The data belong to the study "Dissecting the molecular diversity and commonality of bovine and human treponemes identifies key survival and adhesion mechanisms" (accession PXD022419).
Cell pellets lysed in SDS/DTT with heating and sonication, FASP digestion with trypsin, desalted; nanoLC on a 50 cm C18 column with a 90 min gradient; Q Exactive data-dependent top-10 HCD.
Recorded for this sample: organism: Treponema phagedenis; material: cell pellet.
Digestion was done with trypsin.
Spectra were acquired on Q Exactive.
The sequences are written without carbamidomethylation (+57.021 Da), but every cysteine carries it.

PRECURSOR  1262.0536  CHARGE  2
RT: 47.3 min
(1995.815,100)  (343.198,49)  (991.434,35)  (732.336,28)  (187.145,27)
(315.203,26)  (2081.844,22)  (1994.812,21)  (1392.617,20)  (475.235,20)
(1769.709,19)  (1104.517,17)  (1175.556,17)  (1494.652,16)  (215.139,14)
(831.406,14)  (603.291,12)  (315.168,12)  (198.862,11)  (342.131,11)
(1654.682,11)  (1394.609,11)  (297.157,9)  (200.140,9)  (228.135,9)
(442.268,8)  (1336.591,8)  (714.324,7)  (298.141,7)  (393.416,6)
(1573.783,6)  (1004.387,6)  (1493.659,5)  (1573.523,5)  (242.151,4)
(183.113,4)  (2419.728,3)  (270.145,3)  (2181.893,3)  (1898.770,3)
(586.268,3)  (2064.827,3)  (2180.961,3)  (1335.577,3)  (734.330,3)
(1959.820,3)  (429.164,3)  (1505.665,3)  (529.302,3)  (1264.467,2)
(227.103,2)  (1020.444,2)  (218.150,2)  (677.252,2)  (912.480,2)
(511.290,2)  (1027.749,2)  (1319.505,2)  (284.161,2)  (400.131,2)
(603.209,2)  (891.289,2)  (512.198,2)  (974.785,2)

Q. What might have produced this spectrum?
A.
* TIQVSPEDCTGCALCVEQCPAK (0.99)

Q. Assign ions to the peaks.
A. 218.150 = y2 +AK | 315.203 = y3 +P | 475.235 = y4 +C | 603.291 = y5 +Q | 732.336 = y6 +E | 831.406 = y7 +V | 991.434 = y8 +C | 1104.517 = y9 +L | 1175.556 = y10 +A | 1335.577 = y11 +C | 1392.617 = y12 +G | 1493.659 = y13 +T | 1994.812 = y17 | 2081.844 = y18 +S | 215.139 = b2 +TI | 343.198 = b3 +Q | 442.268 = b4 +V | 529.302 = b5 +S | 200.140 = y2-H2O | 586.268 = y5-NH3 | 714.324 = y6-H2O | 2064.827 = y18-NH3 | 511.290 = b5-H2O | 187.145 = a2 | 227.103 = int PE | 228.135 = int QV | 242.151 = int IQ | 284.161 = int VSP | 297.157 = int QVS-H2O | 315.168 = int QVS | 342.131 = int PED | 429.164 = int SPED | 603.209 = int PEDCT

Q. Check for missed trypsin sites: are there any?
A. None present.

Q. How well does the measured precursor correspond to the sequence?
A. theoretical_mz=1262.0528; error=+0.7 ppm.